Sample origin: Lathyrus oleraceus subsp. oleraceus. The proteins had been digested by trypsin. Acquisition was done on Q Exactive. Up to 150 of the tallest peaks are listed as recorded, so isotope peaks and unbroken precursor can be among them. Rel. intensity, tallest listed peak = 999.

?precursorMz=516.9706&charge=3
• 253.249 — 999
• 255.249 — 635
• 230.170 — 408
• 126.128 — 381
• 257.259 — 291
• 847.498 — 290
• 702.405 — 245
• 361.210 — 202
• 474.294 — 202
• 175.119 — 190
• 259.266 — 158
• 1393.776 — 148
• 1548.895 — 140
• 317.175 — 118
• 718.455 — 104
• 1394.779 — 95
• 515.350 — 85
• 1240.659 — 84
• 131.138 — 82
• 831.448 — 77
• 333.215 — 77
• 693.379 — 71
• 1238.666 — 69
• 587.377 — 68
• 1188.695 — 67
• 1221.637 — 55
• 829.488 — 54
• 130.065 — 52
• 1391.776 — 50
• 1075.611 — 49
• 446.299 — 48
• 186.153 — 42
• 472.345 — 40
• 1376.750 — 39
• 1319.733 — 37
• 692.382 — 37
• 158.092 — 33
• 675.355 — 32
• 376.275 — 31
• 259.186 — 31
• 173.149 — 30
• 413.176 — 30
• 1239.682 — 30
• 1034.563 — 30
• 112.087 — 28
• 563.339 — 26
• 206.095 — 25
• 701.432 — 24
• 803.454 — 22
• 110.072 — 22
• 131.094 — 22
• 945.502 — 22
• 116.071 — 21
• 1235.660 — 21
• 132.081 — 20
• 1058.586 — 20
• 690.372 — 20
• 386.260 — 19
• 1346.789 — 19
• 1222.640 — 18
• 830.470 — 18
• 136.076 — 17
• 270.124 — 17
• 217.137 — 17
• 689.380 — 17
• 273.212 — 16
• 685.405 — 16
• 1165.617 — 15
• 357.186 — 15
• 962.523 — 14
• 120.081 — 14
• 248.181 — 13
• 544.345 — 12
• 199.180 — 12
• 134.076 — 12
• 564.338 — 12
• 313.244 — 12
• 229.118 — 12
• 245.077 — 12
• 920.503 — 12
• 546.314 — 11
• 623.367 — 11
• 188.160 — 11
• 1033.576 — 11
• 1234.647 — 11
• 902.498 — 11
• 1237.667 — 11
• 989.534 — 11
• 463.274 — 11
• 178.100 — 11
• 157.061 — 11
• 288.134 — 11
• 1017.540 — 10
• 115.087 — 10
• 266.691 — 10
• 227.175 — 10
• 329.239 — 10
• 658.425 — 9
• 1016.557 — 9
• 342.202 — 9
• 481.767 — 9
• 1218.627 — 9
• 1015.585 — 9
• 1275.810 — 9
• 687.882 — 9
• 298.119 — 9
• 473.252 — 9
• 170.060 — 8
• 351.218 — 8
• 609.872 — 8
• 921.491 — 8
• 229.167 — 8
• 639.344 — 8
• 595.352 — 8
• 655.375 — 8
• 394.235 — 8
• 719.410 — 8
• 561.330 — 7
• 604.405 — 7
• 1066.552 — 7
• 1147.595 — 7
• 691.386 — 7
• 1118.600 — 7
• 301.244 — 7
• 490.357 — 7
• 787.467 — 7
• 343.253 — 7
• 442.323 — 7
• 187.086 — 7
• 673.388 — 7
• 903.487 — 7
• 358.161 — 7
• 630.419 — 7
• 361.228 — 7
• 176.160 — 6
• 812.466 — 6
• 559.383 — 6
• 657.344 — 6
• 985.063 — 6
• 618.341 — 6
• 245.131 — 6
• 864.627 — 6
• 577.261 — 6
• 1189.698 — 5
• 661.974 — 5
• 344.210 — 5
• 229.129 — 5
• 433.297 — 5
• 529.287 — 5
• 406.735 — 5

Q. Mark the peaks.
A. y1 (175.119), y2^2+ (266.691), y3 (718.455), y4 (847.498), y5 (962.523), y5^2+ (481.767), y6 (1075.611), y7 (1188.695), b1 (361.210), b2 (474.294), b3 (587.377), b4 (702.405), b5 (831.448), y1-17 (158.092), y2-17 (515.350), y3-17 (701.432), y3-17^2+ (351.218), y4-18 (829.488), y4-17 (830.470), y5-17 (945.502), y5-17^2+ (473.252), y6-17 (1058.586), a1 (333.215), a2 (446.299), a3 (559.383), a5 (803.454), prec (1548.895), internal ILD (342.202), internal LDE (358.161), internal EWK(tmt)-18 (655.375), internal EWK(tmt) (673.388), immonium R-17 (112.087), whole tag (230.170), tag reporter (126.128), tag reporter (131.138), y7 13C (1189.698)

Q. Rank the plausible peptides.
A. (tmt)-MILDEWK(tmt)R
P(correct): 0.99